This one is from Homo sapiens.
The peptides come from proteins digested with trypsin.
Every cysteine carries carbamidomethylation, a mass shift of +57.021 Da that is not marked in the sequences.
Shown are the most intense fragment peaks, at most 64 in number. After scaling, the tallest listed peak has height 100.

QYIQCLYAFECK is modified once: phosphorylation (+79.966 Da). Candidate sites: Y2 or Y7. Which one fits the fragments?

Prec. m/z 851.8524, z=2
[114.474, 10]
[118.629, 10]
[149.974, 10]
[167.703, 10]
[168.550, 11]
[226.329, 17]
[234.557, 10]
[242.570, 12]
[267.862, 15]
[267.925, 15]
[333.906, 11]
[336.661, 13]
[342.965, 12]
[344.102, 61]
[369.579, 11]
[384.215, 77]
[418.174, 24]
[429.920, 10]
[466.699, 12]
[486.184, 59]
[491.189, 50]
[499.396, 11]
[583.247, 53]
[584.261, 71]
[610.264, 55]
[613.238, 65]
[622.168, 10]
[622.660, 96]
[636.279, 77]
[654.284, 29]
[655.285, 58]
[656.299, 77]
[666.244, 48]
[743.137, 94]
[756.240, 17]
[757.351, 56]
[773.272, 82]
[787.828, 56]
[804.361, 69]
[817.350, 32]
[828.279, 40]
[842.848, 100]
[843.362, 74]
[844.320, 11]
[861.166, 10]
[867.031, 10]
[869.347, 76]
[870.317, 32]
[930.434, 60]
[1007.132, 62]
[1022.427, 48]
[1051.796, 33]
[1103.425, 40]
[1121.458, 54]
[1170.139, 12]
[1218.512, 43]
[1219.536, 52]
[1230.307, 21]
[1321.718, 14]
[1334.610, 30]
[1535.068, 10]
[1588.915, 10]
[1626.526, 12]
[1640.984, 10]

The position is Y2, as in QY[Phospho]IQCLYAFECK. Judged by b4 at 613.238, b5 at 773.272 and y7 at 930.434, the fit is to Y2 and not to Y7.

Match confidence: 99%
Fragment ions: {"a2": 344.10, "y3-H2O": 418.17, "y4": 583.25, "b4": 613.24, "y5-H2O": 636.28, "y5": 654.28, "b5-NH3": 756.24, "b5": 773.27, "y11++": 787.83, "y6": 817.35, "parent-H2O++": 842.85, "y7": 930.43, "b8-NH3": 1103.43, "y9": 1218.51}